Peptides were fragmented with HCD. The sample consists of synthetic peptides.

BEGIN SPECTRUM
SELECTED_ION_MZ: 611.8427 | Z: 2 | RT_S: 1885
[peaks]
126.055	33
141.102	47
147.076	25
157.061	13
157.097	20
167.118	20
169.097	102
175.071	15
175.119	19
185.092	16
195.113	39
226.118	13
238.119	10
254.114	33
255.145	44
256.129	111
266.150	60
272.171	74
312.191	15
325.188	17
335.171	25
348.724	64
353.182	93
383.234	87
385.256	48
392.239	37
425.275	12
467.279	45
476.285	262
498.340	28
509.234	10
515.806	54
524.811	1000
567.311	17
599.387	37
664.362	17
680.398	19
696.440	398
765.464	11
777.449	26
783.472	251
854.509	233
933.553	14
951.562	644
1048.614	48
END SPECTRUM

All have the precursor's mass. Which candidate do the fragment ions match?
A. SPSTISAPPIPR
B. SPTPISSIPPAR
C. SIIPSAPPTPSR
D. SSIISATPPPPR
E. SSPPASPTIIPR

The peptide is SSPPASPTIIPR (E). Tally of matched b and y ions: 6 for A, 2 for B, 1 for C, 5 for D and 15 for E.

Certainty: confident
Explained peaks: [(175.119, "y1 +R"), (272.171, "y2 +P"), (385.256, "y3 +I"), (498.340, "y4 +I"), (599.387, "y5 +T"), (696.440, "y6 +P"), (348.724, "y6^2+"), (783.472, "y7 +S"), (392.239, "y7^2+"), (854.509, "y8 +A"), (951.562, "y9 +P"), (476.285, "y9^2+"), (1048.614, "y10 +P"), (524.811, "y10^2+"), (175.071, "b2 +SS"), (255.145, "y2-17"), (765.464, "y7-18"), (383.234, "y7-18^2+"), (933.553, "y9-18"), (467.279, "y9-18^2+"), (515.806, "y10-18^2+"), (157.061, "b2-18"), (254.114, "b3-18"), (509.234, "b6-18"), (147.076, "a2"), (141.102, "internal PA-28"), (157.097, "internal SP-28"), (167.118, "internal PP-28"), (169.097, "internal PA"), (185.092, "internal SP"), (195.113, "internal PP"), (238.119, "internal PAS-18"), (256.129, "internal PAS"), (266.150, "internal PPA"), (312.191, "internal PTI"), (353.182, "internal SPPA"), (425.275, "internal PTII"), (567.311, "internal PASPTI")]